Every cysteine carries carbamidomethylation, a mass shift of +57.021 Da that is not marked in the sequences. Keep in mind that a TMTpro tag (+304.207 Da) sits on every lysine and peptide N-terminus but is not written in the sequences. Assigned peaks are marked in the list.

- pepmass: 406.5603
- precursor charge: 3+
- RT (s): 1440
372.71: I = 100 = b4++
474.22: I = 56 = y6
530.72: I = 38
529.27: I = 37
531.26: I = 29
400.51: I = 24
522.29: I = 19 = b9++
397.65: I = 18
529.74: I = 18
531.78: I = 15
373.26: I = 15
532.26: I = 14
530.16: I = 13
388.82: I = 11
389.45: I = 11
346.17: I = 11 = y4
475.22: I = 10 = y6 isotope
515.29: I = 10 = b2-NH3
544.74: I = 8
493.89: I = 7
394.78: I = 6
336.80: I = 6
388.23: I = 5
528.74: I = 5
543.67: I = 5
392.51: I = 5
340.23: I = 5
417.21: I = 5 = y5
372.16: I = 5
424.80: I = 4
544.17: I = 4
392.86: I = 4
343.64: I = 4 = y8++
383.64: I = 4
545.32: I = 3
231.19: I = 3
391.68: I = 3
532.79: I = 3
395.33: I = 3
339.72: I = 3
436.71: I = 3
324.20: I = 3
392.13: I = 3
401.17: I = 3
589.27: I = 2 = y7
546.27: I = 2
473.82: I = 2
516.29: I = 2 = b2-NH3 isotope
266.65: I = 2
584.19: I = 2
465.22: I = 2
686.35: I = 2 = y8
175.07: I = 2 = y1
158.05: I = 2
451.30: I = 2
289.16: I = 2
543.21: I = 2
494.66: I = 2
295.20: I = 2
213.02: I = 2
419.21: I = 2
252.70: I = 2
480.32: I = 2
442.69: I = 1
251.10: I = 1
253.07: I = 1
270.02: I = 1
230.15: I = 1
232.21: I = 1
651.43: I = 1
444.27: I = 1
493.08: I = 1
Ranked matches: {"RAPDGAGGGR": 0.99}
PTMs: only the fixed ones; Molecular formula: C43[13C]7H85N17[15N]2O16; Error: -0.5 ppm; Intensity explained: 37%; Bond coverage: 6 of 9; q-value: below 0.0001; Protein: Multimodular transpeptidase-transglycosylase (KY5_4042c, A0A291QB82); Location: 81-90; Neutral mass: 1216.659 Da

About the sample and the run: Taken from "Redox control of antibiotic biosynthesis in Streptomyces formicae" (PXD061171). The sample was sourced from Streptomyces formicae. The sample: material: whole-cell biomass; medium: SFM agar; time: 5 days growth. Proteolysis was carried out with trypsin. How were the spectra acquired? On Orbitrap Eclipse, using CID. Fragment tolerance: 0.5 m/z.